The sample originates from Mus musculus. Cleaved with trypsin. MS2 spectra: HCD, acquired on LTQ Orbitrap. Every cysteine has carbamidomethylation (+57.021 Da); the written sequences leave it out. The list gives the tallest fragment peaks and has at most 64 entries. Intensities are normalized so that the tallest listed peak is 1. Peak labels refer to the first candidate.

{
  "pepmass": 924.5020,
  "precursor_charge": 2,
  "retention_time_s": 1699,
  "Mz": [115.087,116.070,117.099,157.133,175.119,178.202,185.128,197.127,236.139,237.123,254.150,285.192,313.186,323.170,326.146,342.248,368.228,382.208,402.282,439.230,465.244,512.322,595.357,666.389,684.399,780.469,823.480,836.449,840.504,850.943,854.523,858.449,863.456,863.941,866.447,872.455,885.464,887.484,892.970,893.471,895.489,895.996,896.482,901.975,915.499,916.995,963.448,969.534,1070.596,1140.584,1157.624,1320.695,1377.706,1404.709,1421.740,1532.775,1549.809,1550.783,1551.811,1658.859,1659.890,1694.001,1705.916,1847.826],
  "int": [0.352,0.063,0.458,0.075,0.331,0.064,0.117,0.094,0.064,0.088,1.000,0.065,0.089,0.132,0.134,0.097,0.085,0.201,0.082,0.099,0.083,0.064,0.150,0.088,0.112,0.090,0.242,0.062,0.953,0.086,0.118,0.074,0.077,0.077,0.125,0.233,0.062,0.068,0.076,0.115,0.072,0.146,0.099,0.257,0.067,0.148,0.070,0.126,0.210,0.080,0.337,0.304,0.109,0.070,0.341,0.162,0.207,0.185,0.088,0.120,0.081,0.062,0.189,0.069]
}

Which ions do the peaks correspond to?
175.119 = y(1)+ +R | 402.282 = y(3)+ +K[Dimethyl]A | 840.504 = y(7)+ | 969.534 = y(8)+ +E | 1070.596 = y(9)+ +T | 1157.624 = y(10)+ +S | 1320.695 = y(11)+ +Y | 1421.740 = y(12)+ +T | 1549.809 = y(13)+ +Q | 1705.916 = y(14)+ +K[Dimethyl] | 823.480 = y(7)-NH3+ | 1140.584 = y(10)-NH3+ | 1404.709 = y(12)-NH3+ | 1532.775 = y(13)-NH3+ | 115.087 = a(1)+ | 915.499 = parent-H2O++ | 326.146 = int(PNN) | 439.230 = int(PNNL) | 595.357 = int(PNNLK[Dimethyl]) | 666.389 = int(PNNLK[Dimethyl]A)

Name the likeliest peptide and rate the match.
[Dimethyl]-NK[Dimethyl]QTYSTEPNNLK[Dimethyl]AR, probability 90%

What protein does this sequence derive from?
Large ribosomal subunit protein eL28 (Rpl28, P41105), residues 21 to 35.